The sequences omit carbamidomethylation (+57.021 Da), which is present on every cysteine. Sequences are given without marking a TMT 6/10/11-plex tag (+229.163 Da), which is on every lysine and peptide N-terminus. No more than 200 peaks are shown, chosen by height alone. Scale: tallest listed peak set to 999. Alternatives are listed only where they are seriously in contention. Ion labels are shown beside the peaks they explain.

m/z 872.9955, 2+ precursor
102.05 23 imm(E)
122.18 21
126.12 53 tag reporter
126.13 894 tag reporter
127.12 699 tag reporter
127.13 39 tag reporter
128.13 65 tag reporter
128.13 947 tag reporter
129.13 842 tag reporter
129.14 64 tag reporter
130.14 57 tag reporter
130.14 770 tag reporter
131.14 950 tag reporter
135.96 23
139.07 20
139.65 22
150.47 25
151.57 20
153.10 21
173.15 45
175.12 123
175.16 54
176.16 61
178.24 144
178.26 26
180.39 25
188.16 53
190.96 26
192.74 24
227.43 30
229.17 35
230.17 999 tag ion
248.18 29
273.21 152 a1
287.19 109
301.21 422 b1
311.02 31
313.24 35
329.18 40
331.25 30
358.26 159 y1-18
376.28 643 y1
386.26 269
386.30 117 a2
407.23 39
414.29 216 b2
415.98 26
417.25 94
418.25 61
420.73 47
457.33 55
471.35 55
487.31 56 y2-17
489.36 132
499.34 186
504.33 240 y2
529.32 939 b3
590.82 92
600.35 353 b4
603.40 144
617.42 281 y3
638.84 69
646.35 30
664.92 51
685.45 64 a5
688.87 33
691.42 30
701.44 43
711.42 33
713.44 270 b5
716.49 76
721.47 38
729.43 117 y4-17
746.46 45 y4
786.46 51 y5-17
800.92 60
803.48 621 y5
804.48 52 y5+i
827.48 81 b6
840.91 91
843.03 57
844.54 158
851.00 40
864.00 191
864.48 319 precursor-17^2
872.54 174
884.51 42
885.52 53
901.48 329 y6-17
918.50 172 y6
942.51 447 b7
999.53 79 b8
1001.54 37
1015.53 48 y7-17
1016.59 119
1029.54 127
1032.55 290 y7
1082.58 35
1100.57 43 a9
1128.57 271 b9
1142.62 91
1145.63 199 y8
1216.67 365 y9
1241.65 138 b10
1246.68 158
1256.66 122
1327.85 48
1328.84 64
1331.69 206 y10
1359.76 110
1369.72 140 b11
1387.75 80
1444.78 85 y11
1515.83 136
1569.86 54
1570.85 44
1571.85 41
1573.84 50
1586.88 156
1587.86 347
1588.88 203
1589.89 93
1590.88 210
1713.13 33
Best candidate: AIDALNDGELQK
Posterior probability: 0.99
Mods: only the fixed ones
Molecular formula: C70[13C]8H131N17[15N]2O25
Explained intensity: 71%
Cleavage: one end was not made by the enzyme

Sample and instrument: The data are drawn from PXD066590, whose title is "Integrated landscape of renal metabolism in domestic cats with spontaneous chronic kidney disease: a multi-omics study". Sample species: Felis catus. Recorded for this sample: material: kidney cortex. The sample was digested using trypsin. The mass spectrometer was Orbitrap Fusion Lumos.